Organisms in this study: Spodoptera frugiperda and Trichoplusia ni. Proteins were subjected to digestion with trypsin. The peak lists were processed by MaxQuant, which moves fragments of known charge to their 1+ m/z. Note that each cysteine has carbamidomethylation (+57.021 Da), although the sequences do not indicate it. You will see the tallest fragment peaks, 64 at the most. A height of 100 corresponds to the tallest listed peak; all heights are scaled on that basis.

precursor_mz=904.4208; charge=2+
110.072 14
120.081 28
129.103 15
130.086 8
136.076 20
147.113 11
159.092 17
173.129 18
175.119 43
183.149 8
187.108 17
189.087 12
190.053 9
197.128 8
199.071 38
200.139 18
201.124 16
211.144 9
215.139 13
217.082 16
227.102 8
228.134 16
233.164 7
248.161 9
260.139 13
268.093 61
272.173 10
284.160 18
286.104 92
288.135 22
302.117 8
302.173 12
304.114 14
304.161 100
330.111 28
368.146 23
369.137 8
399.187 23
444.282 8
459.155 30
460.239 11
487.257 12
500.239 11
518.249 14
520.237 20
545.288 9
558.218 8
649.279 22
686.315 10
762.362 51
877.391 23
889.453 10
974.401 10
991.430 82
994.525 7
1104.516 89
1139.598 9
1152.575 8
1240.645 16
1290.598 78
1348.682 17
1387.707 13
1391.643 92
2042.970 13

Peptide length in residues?
Length: 15 residues.

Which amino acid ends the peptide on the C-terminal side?
Arginine (R).

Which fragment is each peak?
y1 (175.119), y2 (304.161), y4 (520.237), y5 (649.279), y6 (762.362), y7 (877.391), y8 (991.430), y9 (1104.516), y10 (1290.598), y11 (1391.643), b2 (217.082), b3 (304.114), b5 (518.249), y8-NH3 (974.401), b2-H2O (199.071), b3-H2O (286.104), b4-H2O (399.187), b5-H2O (500.239), b6-H2O (686.315), a2 (189.087), internal-SI-CO (173.129), internal-IT-H2O (197.128), internal-LN-CO (200.139), internal-SI (201.124), internal-IT (215.139), internal-LN (228.134), internal-TW-CO (260.139), internal-TSI-H2O (284.160), internal-TW (288.135), internal-TSI (302.173), immonium W (159.092)

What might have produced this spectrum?
1) DTSITWLNDLETDER (confidence 99%)

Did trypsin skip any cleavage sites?
No missed sites.